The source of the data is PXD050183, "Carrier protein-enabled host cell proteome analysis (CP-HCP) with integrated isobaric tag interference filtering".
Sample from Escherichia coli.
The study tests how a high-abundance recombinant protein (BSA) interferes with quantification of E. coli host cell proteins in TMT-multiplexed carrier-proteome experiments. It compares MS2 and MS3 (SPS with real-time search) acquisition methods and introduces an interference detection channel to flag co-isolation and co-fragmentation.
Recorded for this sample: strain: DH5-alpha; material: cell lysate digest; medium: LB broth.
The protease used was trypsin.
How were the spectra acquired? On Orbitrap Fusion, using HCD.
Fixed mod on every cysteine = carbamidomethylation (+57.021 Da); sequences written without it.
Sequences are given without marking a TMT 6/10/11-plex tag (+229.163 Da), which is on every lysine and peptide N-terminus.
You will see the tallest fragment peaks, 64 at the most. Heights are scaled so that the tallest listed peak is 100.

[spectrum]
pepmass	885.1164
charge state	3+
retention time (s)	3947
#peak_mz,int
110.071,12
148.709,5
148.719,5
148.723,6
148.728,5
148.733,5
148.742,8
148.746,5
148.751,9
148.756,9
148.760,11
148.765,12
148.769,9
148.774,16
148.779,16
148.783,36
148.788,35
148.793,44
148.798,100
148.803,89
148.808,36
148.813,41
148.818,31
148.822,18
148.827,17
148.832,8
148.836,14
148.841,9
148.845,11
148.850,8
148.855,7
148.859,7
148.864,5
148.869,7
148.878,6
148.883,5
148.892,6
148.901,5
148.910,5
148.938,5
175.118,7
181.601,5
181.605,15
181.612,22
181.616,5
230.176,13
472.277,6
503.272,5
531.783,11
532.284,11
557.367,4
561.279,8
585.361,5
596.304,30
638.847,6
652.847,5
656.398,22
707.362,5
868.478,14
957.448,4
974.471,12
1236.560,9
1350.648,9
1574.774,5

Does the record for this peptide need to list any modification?
No, none to report.

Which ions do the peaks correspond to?
175.118 y1 +R | 561.279 y5 | 974.471 y9 | 1236.560 y11 +FD | 472.277 b3 +GGQ | 585.361 b4 +I | 656.398 b5 +A | 868.478 b7 +PD | 503.272 b8++ +H | 531.783 b9++ +G | 596.304 b10++ +E | 652.847 b11++ +I | 957.448 y9-NH3 | 1574.774 y14-NH3 | 557.367 a4 | 110.071 imm(H) | 532.284 b9++ iso1

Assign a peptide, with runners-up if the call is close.
GGQIAPDHGEILFDGENIPAMSR
Posterior probability: 99%

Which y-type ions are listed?
y1, y5, y9 and y11.

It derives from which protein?
Intermembrane phospholipid transport system ATP-binding protein MlaF (mlaF, P63388), residues 55 to 77.

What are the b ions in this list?
b3, b4, b5, b7, b8, b9, b10 and b11.

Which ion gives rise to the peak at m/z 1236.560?
That peak, m/z 1236.560, is y11: the last 11 residues (FDGENIPAMSR), charge 1+.